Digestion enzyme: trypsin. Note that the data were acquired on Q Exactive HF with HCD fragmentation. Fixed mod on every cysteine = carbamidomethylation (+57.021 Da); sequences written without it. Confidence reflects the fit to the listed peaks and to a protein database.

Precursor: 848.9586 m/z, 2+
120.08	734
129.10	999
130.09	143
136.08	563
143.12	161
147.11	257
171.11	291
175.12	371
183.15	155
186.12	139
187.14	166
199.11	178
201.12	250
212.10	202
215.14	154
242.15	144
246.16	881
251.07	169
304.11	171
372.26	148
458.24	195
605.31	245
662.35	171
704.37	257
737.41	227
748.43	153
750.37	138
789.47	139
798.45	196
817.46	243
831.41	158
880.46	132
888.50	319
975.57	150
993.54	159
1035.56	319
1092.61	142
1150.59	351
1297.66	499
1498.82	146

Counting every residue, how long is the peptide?
The peptide is 15 residues long.

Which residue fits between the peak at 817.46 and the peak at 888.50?
The gap equals 71.04 and corresponds to alanine (A), which has a residue mass of 71.04.

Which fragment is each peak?
120.08  imm(F)
175.12  y1
186.12  b2
187.14  internal-TI-CO
215.14  internal-TI
246.16  y2
458.24  y4
605.31  y5
662.35  b6
704.37  y6
817.46  y7
880.46  b8
888.50  y8
993.54  b9
1035.56  y9
1092.61  b10
1150.59  y10
1297.66  y11

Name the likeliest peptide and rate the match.
KGTIFDFAIVFPDAR, very strong, 99%

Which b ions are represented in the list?
b2, b6, b8, b9 and b10.